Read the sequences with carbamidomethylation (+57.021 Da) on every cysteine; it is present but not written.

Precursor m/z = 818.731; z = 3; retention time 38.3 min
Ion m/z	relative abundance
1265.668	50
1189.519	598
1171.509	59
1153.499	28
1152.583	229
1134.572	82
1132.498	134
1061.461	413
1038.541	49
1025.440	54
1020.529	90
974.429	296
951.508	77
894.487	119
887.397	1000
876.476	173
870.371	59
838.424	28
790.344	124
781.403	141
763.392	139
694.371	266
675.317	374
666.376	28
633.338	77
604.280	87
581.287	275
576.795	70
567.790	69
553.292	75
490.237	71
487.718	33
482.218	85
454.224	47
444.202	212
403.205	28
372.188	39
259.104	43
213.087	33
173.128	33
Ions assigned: 403.205 -> y3; 490.237 -> y4; 604.280 -> y5; 675.317 -> y6; 790.344 -> y7; 887.397 -> y8; 444.202 -> y8^2; 974.429 -> y9; 487.718 -> y9^2; 1061.461 -> y10; 1132.498 -> y11; 1189.519 -> y12; 482.218 -> b4; 581.287 -> b5; 694.371 -> b6; 781.403 -> b7; 894.487 -> b8; 951.508 -> b9; 1038.541 -> b10; 1152.583 -> b11; 576.795 -> b11^2; 1265.668 -> b12; 633.338 -> b12^2; 870.371 -> y8-NH3; 1171.509 -> y12-H2O; 763.392 -> b7-H2O; 876.476 -> b8-H2O; 1020.529 -> b10-H2O; 1134.572 -> b11-H2O; 567.790 -> b11-H2O^2; 454.224 -> a4; 553.292 -> a5; 666.376 -> a6; 213.087 -> internal-PD; 259.104 -> internal-GSN; 372.188 -> internal-IGSN
Peptide: LACHVISIGSNIGASSPDANSNNR (confidence 99%)
Formula: C99H164N34O37S | Calculated monoisotopic mass: 2453.1717 Da | Explained intensity: 98% | Bonds covered: 18 of 23 | From protein: DNA replication licensing factor MCM6 (MCM6, P53091) | Species: Saccharomyces cerevisiae

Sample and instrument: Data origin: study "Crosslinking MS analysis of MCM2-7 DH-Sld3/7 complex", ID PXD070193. Species of origin: Saccharomyces cerevisiae. Digestion protease: trypsin. MS used: Orbitrap Fusion Lumos.